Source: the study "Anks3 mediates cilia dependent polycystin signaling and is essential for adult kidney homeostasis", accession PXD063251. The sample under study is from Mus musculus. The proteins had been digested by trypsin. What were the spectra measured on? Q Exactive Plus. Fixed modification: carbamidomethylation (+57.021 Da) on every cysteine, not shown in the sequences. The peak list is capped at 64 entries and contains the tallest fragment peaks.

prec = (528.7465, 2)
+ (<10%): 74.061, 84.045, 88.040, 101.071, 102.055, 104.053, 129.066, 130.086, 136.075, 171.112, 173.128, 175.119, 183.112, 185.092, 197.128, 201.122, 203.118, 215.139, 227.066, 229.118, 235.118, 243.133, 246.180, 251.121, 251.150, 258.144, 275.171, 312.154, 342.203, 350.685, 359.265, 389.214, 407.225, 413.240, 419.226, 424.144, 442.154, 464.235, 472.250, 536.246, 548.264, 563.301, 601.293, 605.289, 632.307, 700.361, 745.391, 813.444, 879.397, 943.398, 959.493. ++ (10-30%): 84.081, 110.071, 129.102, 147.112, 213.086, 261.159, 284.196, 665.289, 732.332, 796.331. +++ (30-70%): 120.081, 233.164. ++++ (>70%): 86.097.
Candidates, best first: {"LFMEM[Oxidation]NQK": 0.99}
Calculated monoisotopic mass: 1055.4780 Da
Precursor mass error: +0.4 ppm
Bonds covered: 7 of 7
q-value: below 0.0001
Residues whose order the peaks leave open: none
Peak identities: 84.045 [imm E-18], 84.081 [imm K-17], 86.097 [imm L/I], 101.071 [imm Q], 102.055 [imm E], 104.053 [imm M], 120.081 [imm F], 129.102 [y1-18], 130.086 [y1-17], 147.112 [y1], 233.164 [a2], 258.144 [y2-17], 261.159 [b2], 275.171 [y2], 389.214 [y3], 472.250 [y4-64], 536.246 [y4], 601.293 [y5-64], 665.289 [y5], 732.332 [y6-64], 796.331 [y6], 879.397 [y7-64], 943.398 [y7]